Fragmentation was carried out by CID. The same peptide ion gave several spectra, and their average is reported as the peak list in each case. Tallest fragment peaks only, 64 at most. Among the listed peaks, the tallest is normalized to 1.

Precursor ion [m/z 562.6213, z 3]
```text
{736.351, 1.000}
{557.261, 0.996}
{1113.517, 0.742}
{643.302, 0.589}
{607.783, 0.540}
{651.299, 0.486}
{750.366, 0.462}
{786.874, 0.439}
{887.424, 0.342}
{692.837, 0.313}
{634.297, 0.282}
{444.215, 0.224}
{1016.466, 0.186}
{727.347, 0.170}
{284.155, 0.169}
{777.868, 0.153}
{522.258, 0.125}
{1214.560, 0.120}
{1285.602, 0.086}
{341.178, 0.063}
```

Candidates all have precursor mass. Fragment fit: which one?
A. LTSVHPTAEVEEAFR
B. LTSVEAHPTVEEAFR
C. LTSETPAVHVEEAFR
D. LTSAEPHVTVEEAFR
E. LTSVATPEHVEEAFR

LTSVATPEHVEEAFR (E).

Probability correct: 99%
Fragment ions:
284.155  b3-H2O
444.215  y7++
522.258  y4
557.261  y9++
607.783  y10++
643.302  y11++
651.299  y5
692.837  y12++
727.347  y13-H2O++
736.351  y13++
750.366  y6
777.868  y14-H2O++
786.874  y14++
887.424  y7
1016.466  y8
1113.517  y9
1214.560  y10
1285.602  y11